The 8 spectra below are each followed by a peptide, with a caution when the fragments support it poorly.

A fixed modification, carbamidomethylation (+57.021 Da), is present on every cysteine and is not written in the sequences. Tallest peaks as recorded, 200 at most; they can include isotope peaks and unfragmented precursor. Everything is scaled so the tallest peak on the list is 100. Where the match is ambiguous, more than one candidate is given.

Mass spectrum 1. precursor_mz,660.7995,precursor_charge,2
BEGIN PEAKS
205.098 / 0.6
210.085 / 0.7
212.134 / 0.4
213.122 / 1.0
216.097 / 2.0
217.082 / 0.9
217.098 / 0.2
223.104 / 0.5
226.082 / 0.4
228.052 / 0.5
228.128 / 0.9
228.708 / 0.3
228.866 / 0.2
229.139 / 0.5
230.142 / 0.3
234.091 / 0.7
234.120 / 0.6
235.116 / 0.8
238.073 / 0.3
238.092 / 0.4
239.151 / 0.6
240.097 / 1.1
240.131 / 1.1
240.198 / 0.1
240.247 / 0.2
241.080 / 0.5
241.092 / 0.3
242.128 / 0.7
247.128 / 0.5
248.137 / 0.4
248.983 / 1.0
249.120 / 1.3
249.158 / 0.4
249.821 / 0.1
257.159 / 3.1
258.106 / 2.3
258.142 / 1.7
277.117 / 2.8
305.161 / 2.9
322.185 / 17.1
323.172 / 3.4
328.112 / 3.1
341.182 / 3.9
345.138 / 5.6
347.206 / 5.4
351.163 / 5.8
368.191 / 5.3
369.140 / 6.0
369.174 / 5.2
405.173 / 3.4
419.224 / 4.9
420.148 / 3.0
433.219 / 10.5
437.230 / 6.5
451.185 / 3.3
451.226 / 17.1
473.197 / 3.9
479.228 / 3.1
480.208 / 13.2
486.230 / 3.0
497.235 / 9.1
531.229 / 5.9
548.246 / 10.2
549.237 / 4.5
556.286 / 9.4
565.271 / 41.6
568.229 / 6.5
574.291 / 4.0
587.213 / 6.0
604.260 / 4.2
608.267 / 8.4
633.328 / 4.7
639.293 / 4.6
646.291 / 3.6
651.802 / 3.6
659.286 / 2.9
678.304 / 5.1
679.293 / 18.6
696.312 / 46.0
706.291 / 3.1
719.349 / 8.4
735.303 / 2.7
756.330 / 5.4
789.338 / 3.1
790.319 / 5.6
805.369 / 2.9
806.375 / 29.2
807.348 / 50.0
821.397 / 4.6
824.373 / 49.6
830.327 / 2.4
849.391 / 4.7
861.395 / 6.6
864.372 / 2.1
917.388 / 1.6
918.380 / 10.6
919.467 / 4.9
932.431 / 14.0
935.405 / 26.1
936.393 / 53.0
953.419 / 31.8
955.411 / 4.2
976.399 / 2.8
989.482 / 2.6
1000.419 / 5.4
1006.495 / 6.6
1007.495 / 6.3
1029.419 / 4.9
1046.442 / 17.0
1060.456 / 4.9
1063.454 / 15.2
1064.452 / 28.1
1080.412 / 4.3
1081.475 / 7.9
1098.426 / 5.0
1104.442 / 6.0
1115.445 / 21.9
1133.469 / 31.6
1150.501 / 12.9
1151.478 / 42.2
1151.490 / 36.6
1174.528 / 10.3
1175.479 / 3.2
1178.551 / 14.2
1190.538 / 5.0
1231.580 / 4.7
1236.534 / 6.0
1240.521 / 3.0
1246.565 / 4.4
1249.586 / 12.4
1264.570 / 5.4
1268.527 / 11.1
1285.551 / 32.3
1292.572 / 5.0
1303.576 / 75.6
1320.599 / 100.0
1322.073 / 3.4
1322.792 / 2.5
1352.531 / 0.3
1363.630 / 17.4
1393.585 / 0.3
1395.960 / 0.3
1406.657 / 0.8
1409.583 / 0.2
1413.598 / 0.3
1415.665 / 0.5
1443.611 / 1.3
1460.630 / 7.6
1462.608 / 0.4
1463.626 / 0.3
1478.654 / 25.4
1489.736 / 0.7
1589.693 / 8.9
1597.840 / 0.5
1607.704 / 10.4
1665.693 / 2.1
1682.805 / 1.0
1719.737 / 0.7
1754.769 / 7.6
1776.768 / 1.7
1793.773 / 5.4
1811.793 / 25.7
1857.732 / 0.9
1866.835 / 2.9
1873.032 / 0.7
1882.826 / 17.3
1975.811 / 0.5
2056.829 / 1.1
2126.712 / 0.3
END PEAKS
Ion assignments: 322.185 = y2 +FR, 451.226 = y3 +E, 565.271 = y4 +N, 696.312 = y5 +M, 824.373 = y6 +Q, 953.419 = y7 +E, 1081.475 = y8 +Q, 1150.501 = y9 +S(-18.01), 240.131 = b3 +GIS(-18.01), 368.191 = b4 +Q, 497.235 = b5 +E, 756.330 = b7 +QM, 305.161 = y2-17, 433.219 = y3-18, 548.246 = y4-17, 678.304 = y5-18, 679.293 = y5-17, 806.375 = y6-18, 807.348 = y6-17, 935.405 = y7-18, 936.393 = y7-17, 1063.454 = y8-18, 1064.452 = y8-17, 1133.469 = y9-17, 1246.565 = y10-17, 351.163 = b4-17, 479.228 = b5-18, 480.208 = b5-17, 608.267 = b6-17, 651.802 = prec-18^2+, 1320.599 = prec, 240.097 = internal-QE-18, 258.106 = internal-QE, 277.117 = internal-EF
Peptide call: GIS(-18.01)QEQMNEFR - probable, 85%; or GISQE(-18.01)QMNEFR - outside chance, 5%
PTMs: dehydration on S3; Elemental formula: C55H85N17O19S; Mass error: -6.3 ppm; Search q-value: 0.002; Protein's organism: Homo sapiens

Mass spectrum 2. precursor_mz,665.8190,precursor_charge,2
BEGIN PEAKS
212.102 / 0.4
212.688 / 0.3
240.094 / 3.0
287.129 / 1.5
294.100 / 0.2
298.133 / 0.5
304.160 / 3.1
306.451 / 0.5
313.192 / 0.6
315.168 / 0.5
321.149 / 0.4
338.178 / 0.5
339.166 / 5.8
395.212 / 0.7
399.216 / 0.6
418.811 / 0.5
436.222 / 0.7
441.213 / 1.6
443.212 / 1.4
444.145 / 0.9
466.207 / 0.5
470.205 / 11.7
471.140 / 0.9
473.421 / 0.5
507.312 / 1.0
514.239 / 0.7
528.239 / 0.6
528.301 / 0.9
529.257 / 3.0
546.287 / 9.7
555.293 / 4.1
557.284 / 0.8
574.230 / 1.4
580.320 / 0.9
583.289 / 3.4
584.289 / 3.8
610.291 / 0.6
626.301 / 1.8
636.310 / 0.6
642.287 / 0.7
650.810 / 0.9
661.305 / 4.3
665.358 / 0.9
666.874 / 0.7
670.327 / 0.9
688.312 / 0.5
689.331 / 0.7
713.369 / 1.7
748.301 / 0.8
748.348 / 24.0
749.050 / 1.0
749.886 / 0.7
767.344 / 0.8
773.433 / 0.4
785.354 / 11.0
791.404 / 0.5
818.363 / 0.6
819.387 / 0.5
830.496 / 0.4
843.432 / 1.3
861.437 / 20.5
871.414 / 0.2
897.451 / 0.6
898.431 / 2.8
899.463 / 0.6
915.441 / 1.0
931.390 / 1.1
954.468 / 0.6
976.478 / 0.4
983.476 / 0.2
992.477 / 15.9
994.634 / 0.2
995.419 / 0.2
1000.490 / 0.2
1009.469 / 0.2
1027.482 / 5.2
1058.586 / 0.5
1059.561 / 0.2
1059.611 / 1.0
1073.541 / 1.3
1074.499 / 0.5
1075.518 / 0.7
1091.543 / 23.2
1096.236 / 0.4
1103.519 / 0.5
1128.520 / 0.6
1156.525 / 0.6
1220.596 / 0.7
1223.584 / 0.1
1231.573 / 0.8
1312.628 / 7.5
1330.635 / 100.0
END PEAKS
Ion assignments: 304.160 = y2 +ER, 546.287 = y4 +LE, 661.305 = y5 +D, 748.348 = y6 +S, 861.437 = y7 +I, 992.477 = y8 +M, 1091.543 = y9 +V, 240.094 = b2 +QE(-18.01), 339.166 = b3 +V, 470.205 = b4 +M, 583.289 = b5 +I, 670.327 = b6 +S, 785.354 = b7 +D, 898.431 = b8 +L, 1027.482 = b9 +E, 1156.525 = b10 +E, 287.129 = y2-17, 529.257 = y4-17, 843.432 = y7-18, 1073.541 = y9-18, 1074.499 = y9-17, 321.149 = b3-18, 767.344 = b7-18, 1009.469 = b9-18, 212.102 = a2, 555.293 = a5, 1128.520 = a10, 1330.635 = prec
Peptide call: QE(-18.01)VMISDLEER - probable, 85%; or other - outside chance, 15%
PTMs: dehydration on E2; Elemental formula: C55H91N15O21S; Mass error: -0.0 ppm; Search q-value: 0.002; Protein's organism: Homo sapiens

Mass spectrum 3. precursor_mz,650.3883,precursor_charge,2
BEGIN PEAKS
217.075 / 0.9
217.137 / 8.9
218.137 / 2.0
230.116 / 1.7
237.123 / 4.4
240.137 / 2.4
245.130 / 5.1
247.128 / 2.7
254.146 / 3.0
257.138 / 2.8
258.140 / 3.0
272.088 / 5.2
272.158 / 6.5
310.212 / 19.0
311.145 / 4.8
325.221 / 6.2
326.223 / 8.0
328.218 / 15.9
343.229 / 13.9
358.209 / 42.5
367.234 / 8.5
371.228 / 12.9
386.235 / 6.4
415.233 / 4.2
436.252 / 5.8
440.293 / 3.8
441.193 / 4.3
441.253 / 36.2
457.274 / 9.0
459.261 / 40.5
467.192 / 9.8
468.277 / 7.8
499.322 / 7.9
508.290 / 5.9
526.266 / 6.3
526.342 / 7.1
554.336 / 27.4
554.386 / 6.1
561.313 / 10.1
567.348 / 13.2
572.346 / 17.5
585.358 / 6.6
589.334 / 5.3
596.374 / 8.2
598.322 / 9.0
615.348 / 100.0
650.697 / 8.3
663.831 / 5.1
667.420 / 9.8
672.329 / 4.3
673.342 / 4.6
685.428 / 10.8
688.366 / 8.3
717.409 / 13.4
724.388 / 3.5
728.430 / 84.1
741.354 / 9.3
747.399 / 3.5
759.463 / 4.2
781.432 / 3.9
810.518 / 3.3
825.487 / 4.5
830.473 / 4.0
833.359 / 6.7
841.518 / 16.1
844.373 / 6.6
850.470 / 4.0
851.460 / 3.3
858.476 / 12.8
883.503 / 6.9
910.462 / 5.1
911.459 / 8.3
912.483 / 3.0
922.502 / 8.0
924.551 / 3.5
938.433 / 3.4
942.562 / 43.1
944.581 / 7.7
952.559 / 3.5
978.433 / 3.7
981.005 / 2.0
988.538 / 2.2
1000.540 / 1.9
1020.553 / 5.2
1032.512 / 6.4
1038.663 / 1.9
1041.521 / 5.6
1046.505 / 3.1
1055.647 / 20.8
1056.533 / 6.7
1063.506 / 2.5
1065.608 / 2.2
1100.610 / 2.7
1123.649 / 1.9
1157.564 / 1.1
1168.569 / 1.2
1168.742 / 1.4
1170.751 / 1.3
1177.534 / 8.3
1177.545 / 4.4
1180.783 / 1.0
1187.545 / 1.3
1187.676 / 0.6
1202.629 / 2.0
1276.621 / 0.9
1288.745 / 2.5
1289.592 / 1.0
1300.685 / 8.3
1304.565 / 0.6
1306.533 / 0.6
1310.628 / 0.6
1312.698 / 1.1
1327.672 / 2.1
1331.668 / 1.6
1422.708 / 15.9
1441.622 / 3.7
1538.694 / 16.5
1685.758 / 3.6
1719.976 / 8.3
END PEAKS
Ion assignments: 230.116 = y2 +PN, 358.209 = y3 +K, 457.274 = y4 +V, 615.348 = y6 +GT, 728.430 = y7 +L, 841.518 = y8 +I, 1055.647 = y10 +IT, 1168.742 = y11 +L, 245.130 = b2 +ML, 459.261 = b4 +IT, 572.346 = b5 +I, 685.428 = b6 +L, 942.562 = b9 +GTV, 598.322 = y6-17, 441.253 = b4-18, 554.336 = b5-18, 667.420 = b6-18, 825.487 = b8-18, 924.551 = b9-18, 217.137 = a2, 272.158 = internal-LGT, 325.221 = internal-VKP, 371.228 = internal-LGTV
Peptide call: MLITILGTVKPN - secure, 99%
PTMs: none; Elemental formula: C59H106N14O16S; Mass error: -0.9 ppm; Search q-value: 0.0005; Protein's organism: Homo sapiens

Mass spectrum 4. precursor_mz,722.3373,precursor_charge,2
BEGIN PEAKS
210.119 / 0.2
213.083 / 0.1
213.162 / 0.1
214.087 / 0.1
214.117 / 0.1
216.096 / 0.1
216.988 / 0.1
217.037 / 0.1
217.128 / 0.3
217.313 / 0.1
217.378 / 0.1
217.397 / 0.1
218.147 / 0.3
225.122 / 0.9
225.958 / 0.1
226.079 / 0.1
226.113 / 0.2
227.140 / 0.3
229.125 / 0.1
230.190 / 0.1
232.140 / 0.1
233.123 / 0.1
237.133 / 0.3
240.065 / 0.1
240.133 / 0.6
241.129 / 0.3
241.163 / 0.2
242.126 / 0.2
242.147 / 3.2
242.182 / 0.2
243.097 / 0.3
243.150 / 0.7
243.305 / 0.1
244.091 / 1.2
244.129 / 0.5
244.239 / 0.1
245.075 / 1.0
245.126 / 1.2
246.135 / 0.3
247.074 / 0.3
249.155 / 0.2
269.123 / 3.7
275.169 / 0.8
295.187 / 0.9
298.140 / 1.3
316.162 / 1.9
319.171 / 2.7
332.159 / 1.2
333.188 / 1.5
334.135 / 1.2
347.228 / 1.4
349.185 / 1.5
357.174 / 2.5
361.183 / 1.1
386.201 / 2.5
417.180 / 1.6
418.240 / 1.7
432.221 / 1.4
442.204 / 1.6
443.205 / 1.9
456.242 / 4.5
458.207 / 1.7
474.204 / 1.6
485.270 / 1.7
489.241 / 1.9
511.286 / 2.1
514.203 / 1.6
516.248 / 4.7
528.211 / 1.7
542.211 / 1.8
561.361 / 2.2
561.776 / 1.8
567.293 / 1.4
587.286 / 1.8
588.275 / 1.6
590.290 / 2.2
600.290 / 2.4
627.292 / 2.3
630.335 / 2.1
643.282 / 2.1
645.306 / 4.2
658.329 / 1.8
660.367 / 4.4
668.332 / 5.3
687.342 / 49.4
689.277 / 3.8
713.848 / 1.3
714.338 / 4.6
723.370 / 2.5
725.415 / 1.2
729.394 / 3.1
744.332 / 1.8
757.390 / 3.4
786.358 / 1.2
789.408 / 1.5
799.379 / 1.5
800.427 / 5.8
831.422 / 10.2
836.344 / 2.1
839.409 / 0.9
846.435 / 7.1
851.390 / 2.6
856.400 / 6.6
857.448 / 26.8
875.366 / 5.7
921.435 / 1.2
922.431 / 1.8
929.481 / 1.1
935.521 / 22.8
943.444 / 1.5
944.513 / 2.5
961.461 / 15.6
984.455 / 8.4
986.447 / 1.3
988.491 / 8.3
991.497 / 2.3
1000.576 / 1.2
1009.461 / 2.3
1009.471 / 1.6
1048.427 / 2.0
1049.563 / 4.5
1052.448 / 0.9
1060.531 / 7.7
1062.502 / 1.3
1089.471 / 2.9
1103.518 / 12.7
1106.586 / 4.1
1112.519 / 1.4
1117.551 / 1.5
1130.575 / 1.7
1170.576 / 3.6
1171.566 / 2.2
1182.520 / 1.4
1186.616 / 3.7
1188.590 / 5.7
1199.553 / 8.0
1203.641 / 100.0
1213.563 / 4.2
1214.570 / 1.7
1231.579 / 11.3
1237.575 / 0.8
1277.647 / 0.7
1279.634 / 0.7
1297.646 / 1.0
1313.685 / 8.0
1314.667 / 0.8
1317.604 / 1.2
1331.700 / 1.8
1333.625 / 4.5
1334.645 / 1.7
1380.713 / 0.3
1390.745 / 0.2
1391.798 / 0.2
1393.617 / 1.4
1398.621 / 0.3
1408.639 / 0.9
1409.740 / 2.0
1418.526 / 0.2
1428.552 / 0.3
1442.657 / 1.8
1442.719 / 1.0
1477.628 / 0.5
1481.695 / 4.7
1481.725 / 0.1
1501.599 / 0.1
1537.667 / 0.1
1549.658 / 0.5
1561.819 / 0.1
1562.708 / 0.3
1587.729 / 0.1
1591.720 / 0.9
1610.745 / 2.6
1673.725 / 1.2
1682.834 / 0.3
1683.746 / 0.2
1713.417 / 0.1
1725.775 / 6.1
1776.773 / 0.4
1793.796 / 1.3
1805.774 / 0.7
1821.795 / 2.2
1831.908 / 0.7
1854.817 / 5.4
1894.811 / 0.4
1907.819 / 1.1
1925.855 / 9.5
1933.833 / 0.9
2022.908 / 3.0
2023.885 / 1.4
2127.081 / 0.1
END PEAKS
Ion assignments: 333.188 = y3 +GTR, 567.293 = y5 +AY, 668.332 = y6 +T, 799.379 = y7 +M, 856.400 = y8 +G, 984.455 = y9 +Q, 1112.519 = y10 +Q, 1199.553 = y11 +S, 600.290 = y11^2+, 245.126 = b2 +(+26.02)-FA, 332.159 = b3 +S, 588.275 = b5 +QQ, 645.306 = b6 +G, 316.162 = y3-17, 1182.520 = y11-17, 442.204 = b4-18, 627.292 = b6-18
Peptide call: (+26.02)-FASQQGMTAYGTR - uncertain, 40%; or other - uncertain, 60%

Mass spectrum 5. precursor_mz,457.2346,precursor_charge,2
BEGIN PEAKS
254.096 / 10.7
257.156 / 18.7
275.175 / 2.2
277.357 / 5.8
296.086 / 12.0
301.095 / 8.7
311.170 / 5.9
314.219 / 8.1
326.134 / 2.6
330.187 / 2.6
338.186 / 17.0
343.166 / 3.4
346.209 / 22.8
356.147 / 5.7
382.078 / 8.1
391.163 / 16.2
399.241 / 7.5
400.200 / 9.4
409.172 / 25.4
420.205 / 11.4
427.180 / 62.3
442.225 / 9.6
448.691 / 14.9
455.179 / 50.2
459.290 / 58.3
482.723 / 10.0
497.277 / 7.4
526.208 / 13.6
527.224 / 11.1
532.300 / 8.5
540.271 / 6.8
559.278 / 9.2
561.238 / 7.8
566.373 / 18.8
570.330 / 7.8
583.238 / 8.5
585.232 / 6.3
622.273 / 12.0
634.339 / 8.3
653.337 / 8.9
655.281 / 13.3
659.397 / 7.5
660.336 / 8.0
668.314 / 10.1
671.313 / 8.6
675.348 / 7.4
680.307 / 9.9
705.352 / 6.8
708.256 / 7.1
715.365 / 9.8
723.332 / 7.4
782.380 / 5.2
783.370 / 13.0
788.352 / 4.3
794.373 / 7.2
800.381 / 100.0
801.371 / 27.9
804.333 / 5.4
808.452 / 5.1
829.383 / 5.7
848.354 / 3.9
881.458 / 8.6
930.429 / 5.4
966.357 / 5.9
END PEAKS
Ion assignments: 275.175 = y2 +QK, 346.209 = y3 +A, 459.290 = y4 +I, 800.381 = y7 +D(-18.01)DE, 326.134 = b3 +LD(-18.01)D, 455.179 = b4 +E, 570.330 = y5-18, 782.380 = y7-18
Peptide call: LD(-18.01)DEIAQK - outside chance, 35%; or LDD(-18.01)EIAQK - outside chance, 35%; or LDDE(-18.01)IAQK - outside chance, 25%
Protein's organism: Homo sapiens

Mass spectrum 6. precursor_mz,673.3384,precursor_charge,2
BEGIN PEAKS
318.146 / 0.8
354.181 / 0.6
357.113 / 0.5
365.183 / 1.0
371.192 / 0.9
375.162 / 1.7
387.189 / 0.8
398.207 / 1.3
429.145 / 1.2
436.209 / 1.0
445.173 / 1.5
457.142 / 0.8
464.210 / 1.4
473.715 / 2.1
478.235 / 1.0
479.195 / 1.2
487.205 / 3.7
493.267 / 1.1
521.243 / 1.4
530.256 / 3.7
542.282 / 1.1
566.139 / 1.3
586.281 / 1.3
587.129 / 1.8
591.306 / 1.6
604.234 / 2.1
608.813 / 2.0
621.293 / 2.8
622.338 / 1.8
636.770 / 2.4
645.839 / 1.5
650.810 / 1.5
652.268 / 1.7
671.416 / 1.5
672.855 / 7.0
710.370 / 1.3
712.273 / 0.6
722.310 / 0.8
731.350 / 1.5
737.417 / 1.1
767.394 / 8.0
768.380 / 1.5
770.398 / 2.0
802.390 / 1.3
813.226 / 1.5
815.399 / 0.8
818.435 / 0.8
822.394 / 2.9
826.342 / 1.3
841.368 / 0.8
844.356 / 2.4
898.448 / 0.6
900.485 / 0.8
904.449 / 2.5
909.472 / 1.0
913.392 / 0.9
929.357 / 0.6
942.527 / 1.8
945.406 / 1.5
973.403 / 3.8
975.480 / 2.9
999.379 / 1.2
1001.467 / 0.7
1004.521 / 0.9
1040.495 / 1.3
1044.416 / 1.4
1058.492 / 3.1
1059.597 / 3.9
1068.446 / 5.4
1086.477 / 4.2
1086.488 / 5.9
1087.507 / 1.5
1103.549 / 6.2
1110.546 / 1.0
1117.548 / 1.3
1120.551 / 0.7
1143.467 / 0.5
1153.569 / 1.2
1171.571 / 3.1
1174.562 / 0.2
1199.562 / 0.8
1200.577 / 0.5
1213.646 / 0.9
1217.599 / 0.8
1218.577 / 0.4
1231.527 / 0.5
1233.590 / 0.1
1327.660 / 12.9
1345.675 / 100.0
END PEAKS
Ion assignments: 710.370 = y6, 767.394 = y7 +G, 904.449 = y8 +H, 975.480 = y9 +A, 1103.549 = y10 +Q, 608.813 = y11^2+ +L, 371.192 = b3 +ELQ, 354.181 = b7^2+, 844.356 = b8 +D(+21.98), 973.403 = b9 +E, 487.205 = b9^2+, 1086.488 = b10 +L, 1199.562 = b11 +L, 826.342 = b8-18, 945.406 = a9, 1058.492 = a10, 1171.571 = a11, 1345.675 = prec
Peptide call: ELQAHGADELLK with a sodium ion in place of a proton (+21.982 Da); the site is not settled - probable, 90%
Protein's organism: Homo sapiens

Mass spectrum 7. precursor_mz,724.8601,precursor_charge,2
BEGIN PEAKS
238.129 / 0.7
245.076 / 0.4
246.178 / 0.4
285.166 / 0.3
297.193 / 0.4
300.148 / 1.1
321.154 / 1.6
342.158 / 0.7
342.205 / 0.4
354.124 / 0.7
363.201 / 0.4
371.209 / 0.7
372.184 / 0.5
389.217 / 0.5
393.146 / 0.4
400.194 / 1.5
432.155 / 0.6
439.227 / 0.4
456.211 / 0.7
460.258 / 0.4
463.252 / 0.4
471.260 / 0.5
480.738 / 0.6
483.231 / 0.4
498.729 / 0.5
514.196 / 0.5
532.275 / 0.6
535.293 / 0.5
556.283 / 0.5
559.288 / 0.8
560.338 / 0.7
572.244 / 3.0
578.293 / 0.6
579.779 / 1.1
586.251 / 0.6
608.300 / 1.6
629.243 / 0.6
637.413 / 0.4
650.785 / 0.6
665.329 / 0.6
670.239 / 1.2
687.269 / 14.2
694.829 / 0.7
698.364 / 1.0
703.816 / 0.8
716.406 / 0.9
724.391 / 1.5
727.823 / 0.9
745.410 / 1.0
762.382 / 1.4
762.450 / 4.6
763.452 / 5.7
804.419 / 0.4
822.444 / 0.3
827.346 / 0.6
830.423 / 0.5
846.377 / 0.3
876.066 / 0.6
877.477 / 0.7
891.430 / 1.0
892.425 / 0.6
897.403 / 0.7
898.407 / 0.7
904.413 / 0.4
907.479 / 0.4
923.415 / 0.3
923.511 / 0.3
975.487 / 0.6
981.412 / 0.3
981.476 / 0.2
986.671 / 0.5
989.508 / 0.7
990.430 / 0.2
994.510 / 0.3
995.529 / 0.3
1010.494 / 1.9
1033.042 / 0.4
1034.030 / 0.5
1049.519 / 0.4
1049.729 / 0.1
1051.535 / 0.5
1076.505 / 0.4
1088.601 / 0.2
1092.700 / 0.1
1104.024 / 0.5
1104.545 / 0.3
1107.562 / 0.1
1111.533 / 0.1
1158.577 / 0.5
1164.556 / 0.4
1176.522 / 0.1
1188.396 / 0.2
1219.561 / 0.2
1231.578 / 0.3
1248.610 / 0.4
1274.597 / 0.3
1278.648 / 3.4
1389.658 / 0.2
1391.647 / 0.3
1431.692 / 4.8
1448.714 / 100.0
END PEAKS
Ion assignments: 439.227 = y3 +TYR, 762.450 = y6 +PLL, 877.477 = y7 +D, 1049.519 = y9 +GD, 1164.556 = y10 +N(+0.98), 285.166 = b2 +RQ, 400.194 = b3 +N(+0.98), 572.244 = b5 +GD, 687.269 = b6 +D, 897.403 = b8 +PL, 1010.494 = b9 +L, 1111.533 = b10 +T, 1274.597 = b11 +Y, 321.154 = y2-17, 535.293 = y4-17, 975.487 = y8-17, 670.239 = b6-17, 1448.714 = prec, 898.407 = b8 13C
Peptide call: RQN(+0.98)GDDPLLTYR - favoured, 80%; or RQ(+0.98)NGDDPLLTYR - outside chance, 10%
Protein's organism: Homo sapiens

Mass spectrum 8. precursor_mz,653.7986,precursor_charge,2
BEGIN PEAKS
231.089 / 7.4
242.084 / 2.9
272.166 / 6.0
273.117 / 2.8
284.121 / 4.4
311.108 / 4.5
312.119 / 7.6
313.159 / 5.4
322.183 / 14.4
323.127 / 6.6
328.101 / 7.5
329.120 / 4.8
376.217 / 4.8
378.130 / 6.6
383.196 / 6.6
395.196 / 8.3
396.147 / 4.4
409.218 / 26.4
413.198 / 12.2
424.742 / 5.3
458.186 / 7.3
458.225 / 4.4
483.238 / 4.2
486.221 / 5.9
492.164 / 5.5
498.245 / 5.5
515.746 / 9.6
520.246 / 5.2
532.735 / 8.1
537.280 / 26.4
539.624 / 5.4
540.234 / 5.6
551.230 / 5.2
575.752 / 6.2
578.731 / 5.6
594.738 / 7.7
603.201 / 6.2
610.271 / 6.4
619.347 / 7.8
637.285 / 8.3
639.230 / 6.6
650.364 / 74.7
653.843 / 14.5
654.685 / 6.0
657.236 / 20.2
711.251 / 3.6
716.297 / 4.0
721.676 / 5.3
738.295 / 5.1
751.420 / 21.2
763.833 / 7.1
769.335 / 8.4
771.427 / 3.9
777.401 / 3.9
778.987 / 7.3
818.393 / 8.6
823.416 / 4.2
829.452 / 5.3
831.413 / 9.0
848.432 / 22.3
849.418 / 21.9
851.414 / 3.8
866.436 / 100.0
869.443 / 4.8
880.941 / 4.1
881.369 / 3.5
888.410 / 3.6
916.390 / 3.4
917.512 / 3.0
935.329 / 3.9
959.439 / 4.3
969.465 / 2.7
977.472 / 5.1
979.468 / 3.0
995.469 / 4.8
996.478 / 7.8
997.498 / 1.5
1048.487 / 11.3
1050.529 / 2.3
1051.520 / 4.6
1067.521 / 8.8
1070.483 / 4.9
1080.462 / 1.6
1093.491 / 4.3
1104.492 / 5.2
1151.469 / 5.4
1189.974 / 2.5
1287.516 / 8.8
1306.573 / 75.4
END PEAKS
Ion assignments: 322.183 = y2 +FR, 409.218 = y3 +S, 537.280 = y4 +Q, 650.364 = y5 +L, 751.420 = y6 +T, 848.432 = y7 +N(-17.03), 977.472 = y8 +E, 1048.487 = y9 +A, 657.236 = b6, 520.246 = y4-17, 831.413 = y7-17, 959.439 = y8-18, 515.746 = y9-18^2+, 312.119 = b3-18, 639.230 = b6-18, 881.369 = b8-17
Peptide call: EEAEN(-17.03)TLQSFR - favoured, 75%; or other - outside chance, 25%

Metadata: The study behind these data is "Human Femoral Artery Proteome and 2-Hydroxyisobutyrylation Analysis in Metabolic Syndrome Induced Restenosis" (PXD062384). The origin of the sample is Homo sapiens. The protein sample was treated with trypsin for digestion. What were the spectra measured on? timsTOF Pro. Charge deconvolution was applied to those fragments whose charge was readable.